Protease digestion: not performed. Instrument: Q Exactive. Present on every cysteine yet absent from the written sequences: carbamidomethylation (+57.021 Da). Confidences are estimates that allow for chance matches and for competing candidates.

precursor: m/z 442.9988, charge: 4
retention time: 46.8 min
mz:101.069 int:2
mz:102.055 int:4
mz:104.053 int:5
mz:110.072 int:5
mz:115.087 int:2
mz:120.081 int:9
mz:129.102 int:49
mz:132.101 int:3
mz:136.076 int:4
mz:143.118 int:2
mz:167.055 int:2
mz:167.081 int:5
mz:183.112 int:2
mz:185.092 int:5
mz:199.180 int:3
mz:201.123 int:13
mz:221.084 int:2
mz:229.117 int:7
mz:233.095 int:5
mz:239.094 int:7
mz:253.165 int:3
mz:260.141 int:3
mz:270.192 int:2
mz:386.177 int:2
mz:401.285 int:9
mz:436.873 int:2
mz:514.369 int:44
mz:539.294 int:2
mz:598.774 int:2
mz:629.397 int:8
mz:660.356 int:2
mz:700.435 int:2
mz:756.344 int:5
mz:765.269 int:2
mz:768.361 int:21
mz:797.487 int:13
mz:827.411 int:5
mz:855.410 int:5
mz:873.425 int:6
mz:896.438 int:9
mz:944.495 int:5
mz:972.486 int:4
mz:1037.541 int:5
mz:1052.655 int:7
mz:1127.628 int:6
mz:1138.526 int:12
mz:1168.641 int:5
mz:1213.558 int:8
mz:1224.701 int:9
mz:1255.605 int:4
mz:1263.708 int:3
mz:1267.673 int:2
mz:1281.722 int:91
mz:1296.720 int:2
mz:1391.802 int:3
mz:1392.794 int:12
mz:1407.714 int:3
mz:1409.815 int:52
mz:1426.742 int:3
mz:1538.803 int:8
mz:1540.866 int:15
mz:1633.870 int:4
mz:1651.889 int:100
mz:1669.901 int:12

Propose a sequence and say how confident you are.
VEMKGGDRVPADIRIL
ID confidence: firm

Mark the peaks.
m/z 102.055: E immonium
m/z 104.053: M immonium
m/z 132.101: y1
m/z 201.123: a2
m/z 229.117: b2
m/z 260.141: internal MK
m/z 270.192: internal IR
m/z 386.177: internal GGDR
m/z 401.285: y3
m/z 514.369: y4
m/z 629.397: y5
m/z 700.435: y6
m/z 797.487: y7
m/z 855.410: b8-H2O
m/z 873.425: b8
m/z 944.495: a9
m/z 972.486: b9
m/z 1052.655: y9
m/z 1224.701: y11
m/z 1255.605: b12
m/z 1263.708: y12-H2O
m/z 1281.722: y12
m/z 1391.802: y13-H2O
m/z 1392.794: y13-NH3
m/z 1409.815: y13
m/z 1540.866: y14
m/z 1651.889: y15-H2O
m/z 1669.901: y15

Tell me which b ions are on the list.
b2, b8, b9 and b12.

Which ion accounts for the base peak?
Assignment for m/z 1651.889: y15-H2O, i.e. the last 15 residues (EMKGGDRVPADIRIL), charge 1+ after loss of water.